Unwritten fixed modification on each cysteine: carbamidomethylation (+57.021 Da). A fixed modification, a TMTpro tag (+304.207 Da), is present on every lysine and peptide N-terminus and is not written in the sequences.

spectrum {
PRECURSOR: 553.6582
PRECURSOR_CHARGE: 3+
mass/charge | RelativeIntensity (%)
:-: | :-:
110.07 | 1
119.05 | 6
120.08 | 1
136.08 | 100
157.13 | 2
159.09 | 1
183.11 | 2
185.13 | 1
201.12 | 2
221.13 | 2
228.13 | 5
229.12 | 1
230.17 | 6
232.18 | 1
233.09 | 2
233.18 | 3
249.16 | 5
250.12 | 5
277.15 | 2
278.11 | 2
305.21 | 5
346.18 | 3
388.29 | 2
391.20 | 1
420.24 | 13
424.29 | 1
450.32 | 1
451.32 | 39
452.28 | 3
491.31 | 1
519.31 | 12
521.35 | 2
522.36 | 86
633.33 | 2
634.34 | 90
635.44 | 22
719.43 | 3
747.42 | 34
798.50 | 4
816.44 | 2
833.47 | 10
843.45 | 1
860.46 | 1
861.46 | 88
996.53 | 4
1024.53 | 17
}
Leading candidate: DVDLNYLAK (99%)
Formula: C63[13C]14H125N13[15N]4O22 | Share of listed intensity explained: 93% | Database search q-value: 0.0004 | Source protein: Transitional endoplasmic reticulum ATPase (LOC103049372, A0A9F5J2X7) | Location: 677-685 | Species: Python bivittatus
Peak assignments:
136.08: Y immonium
157.13: int LA-28
185.13: int LA
201.12: int DL-28
228.13: int LN
229.12: int DL
249.16: int YL-28
250.12: int NY-28
277.15: int YL
278.11: int NY
305.21: tag ion
391.20: int LNY
420.24: b1
451.32: y1
491.31: a2
519.31: b2
522.36: y2
634.34: b3
635.44: y3
719.43: a4
747.42: b4
798.50: y4
833.47: a5
843.45: b5-18
861.46: b5
996.53: a6
1024.53: b6

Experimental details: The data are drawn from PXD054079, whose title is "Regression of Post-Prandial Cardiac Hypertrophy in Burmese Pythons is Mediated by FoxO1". The origin of the sample is Python bivittatus. Recorded for this sample: material: heart ventricle tissue; mixed: pooled feeding timepoints (TMT multiplex). Proteolytic enzyme: trypsin. Measurements were performed with Q Exactive HF-X as the instrument. The software merged each recognised isotope cluster into one peak at charge 1.